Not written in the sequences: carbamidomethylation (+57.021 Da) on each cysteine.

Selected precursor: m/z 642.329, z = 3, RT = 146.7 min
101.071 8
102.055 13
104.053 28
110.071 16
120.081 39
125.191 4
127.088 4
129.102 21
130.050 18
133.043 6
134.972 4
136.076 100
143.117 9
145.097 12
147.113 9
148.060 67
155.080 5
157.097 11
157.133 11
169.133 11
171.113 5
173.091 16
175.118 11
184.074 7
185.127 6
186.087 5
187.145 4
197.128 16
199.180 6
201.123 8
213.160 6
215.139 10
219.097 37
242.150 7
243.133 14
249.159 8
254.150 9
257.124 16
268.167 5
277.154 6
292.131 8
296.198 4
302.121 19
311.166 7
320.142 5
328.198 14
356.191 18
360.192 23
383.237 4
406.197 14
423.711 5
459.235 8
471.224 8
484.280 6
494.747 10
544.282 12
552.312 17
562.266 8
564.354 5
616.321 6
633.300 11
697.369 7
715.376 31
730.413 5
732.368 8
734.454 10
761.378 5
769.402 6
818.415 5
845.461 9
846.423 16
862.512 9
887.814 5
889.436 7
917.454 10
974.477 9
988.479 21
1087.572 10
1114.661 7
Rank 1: VGAGAPVYMAAVLEYLTAE 99%
Theoretical neutral mass: 1923.9652 Da | Explained intensity: 62% | Backbone bonds with an ion: 9 of 18 | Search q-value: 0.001 | Measured neutral mass: 1923.965 Da | Specificity: one end was not made by the enzyme | Order not shown by the fragments: V1-G2, A3-A5, P6-V7, A11-L16
Identified fragments: {"102.055": "imm E", "104.053": "imm M", "129.102": "a2", "130.050": "y1-H2O", "136.076": "imm Y", "143.117": "int(AV-CO)", "145.097": "int(TA-CO)", "148.060": "y1", "155.080": "int(TA-H2O)", "157.097": "b2", "169.133": "int(PV-CO)", "171.113": "int(AV)", "173.091": "int(TA)", "186.087": "int(GAG)", "187.145": "int(LT-CO)", "197.128": "int(PV)", "213.160": "int(VL)", "215.139": "int(LT)", "219.097": "y2", "242.150": "int(AAV)", "243.133": "int(LE)", "249.159": "int(YL-CO)", "257.124": "int(GAGA)", "268.167": "int(APV)", "277.154": "int(YL)", "320.142": "y3", "328.198": "a5", "356.191": "b5", "360.192": "int(PVY)", "406.197": "int(LEY)", "552.312": "b7", "562.266": "int(PVYMA)", "697.369": "b8-H2O", "715.376": "b8", "846.423": "b9", "917.454": "b10"}

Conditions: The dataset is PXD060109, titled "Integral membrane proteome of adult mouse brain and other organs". In terms of species, the sample is from Mus musculus. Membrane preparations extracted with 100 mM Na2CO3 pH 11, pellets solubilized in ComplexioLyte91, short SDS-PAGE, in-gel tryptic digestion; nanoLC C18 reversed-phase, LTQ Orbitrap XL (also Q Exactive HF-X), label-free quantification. Conditions of this sample: genotype: wild type; material: spleen; extract: integral membrane fraction (carbonate-extracted); time: adult. The protease used was trypsin.